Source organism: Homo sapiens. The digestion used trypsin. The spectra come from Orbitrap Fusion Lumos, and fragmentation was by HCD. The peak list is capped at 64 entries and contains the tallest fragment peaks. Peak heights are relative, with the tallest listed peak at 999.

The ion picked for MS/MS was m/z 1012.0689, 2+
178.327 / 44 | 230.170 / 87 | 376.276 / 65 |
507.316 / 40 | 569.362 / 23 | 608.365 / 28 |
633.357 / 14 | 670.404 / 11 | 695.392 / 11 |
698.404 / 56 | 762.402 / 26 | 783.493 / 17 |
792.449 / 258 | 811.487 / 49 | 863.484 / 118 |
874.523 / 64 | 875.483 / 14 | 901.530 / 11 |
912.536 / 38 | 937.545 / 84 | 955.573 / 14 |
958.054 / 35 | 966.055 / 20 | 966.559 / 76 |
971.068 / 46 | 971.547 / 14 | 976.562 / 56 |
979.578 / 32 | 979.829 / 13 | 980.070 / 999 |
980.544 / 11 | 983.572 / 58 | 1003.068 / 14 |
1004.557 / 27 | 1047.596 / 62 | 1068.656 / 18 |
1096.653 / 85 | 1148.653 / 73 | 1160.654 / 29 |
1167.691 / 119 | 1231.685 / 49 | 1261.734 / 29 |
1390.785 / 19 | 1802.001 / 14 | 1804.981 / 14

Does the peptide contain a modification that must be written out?
Yes, modified as follows: oxidation on M1, a TMT 6/10/11-plex tag on K3 and a TMT 6/10/11-plex tag on K14.

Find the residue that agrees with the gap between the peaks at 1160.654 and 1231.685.
Spacing 71.031 -> alanine (A), residue mass 71.037.

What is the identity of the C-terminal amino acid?
K = lysine.

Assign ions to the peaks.
376.276: y1+ +K[+229.1629]; 507.316: y2+ +M; 608.365: y3+ +T; 695.392: y4+ +S; 792.449: y5+ +P; 863.484: y6+ +A; 976.562: y7+ +L; 1047.596: y8+ +A; 1148.653: y9+ +T; 1261.734: y10+ +I; 1390.785: y11+ +E; 874.523: y12++ +K[+229.1629]; 633.357: b3+ +M[+15.9949]QK[+229.1629]; 762.402: b4+ +E; 875.483: b5+ +I; 1160.654: b8+ +TAL; 1231.685: b9+ +A; 569.362: b3-CH4SO+; 698.404: b4-CH4SO+; 811.487: b5-CH4SO+; 912.536: b6-CH4SO+; 983.572: b7-CH4SO+; 1096.653: b8-CH4SO+; 1167.691: b9-CH4SO+; 980.070: precursor-CH4SO++; 1003.068: precursor-H2O++; 230.170: tag ion

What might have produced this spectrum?
M[+15.9949]QK[+229.1629]EITALAPSTMK[+229.1629] - 99%

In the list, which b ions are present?
b3, b4, b5, b8 and b9.